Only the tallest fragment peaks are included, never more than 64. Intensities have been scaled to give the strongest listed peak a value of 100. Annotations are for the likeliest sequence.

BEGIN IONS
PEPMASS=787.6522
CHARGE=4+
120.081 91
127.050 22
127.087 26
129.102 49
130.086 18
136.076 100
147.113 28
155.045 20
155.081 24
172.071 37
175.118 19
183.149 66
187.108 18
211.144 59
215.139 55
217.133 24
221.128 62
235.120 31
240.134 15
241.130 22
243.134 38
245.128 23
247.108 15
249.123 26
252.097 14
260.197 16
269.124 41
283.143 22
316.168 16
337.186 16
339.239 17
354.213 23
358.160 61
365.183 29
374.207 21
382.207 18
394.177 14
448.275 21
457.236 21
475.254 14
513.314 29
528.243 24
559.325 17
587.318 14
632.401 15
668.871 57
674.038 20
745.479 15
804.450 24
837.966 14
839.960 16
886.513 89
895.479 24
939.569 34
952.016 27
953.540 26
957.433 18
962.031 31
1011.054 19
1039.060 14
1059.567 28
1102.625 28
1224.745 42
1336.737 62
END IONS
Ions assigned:
- 120.08: immonium F
- 127.09: internal GP-CO
- 129.10: y1-H2O
- 130.09: y1-NH3
- 136.08: immonium Y
- 147.11: y1
- 155.05: b2-NH3
- 155.08: internal GP
- 172.07: b2
- 183.15: internal PL-CO
- 211.14: internal PL
- 215.14: internal TI
- 217.13: internal PF-CO
- 221.13: internal TF-CO
- 235.12: internal PH
- 241.13: a3
- 245.13: internal PF
- 249.12: internal TF
- 252.10: b3-NH3
- 260.20: y2
- 269.12: b3
- 316.17: internal PFA
- 354.21: a4
- 365.18: b4-NH3
- 374.21: internal PLY
- 382.21: b4
- 448.28: y4
- 475.25: internal PLYT
- 528.24: b5-NH3
- 587.32: internal PFATGL
- 632.40: y6
- 668.87: y12^2+
- 674.04: y19^3+
- 745.48: y7
- 804.45: y15^2+
- 839.96: y16^2+
- 939.57: y9
- 962.03: y18^2+
- 1039.06: y20^2+
- 1102.63: y10
- 1336.74: y12
Likeliest peptide: GNPLYTFYDGPPFATGLPHYGHLLASTIK [99%]
Modifications: none
Molecular formula: C150H215N35O40
Error: -2.2 ppm
Explained intensity: 68%
Bond coverage: 16 of 28
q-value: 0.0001
Source protein: Isoleucine--tRNA ligase, cytoplasmic (NCU03575, Q1K4T0)
Species: Neurospora crassa
Precursor neutral mass: 3146.580 Da
Residues whose order the peaks leave open: G1-N2, Y5-D9, P12-F13, T15-L17, P18-H19, G21-H22, L24-A25, S26-T27

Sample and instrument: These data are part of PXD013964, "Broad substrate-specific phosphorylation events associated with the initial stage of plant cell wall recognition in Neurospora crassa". Species sampled: Neurospora crassa. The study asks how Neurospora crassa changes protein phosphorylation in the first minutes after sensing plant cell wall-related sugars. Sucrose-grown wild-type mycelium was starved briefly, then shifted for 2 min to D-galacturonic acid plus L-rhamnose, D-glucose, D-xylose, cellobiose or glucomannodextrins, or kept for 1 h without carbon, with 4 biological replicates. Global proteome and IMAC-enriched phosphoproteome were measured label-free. Sample conditions: strain: FGSC 2489; genotype: wild type; medium: Vogel's salts, pre-grown on 2% sucrose; treatment: glucomannodextrins; dose: 2 mM; time: 2 minute. The proteins had been digested by trypsin. Run on Q Exactive.